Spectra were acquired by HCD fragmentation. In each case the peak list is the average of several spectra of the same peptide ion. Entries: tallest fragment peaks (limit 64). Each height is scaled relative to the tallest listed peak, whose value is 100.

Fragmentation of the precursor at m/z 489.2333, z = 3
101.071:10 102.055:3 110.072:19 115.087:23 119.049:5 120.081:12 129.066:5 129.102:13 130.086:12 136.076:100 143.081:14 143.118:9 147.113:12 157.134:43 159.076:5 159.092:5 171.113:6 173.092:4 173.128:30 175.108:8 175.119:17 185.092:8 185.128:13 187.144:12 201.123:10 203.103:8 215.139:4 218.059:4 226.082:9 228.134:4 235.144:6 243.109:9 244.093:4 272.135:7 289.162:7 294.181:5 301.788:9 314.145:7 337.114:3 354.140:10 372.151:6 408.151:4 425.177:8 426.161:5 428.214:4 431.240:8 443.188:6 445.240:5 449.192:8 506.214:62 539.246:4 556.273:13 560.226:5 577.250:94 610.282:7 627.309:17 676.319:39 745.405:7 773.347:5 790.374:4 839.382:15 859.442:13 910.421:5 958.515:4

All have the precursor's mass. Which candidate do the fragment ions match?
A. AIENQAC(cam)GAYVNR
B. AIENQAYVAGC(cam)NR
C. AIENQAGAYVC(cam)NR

AIENQAYVAGC(cam)NR, candidate B.

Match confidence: secure
Marked peaks: 101.071 = immonium Q, 102.055 = immonium E, 129.066 = int. AG, 136.076 = immonium Y, 143.118 = int. VA-28, 157.134 = a2, 171.113 = int. VA, 175.119 = y1, 185.128 = b2, 218.059 = int. GC(cam), 226.082 = int. EN-18, 228.134 = int. VAG, 243.109 = int. NQ, 244.093 = int. EN, 272.135 = y2-17, 289.162 = y2, 314.145 = int. NQA, 354.140 = int. ENQ-18, 372.151 = int. ENQ, 428.214 = b4, 443.188 = int. ENQA, 449.192 = y3, 506.214 = y4, 539.246 = b5-17, 556.273 = b5, 560.226 = y5-17, 577.250 = y5, 610.282 = b6-17, 627.309 = b6, 676.319 = y6, 773.347 = b7-17, 790.374 = b7, 839.382 = y7, 910.421 = y8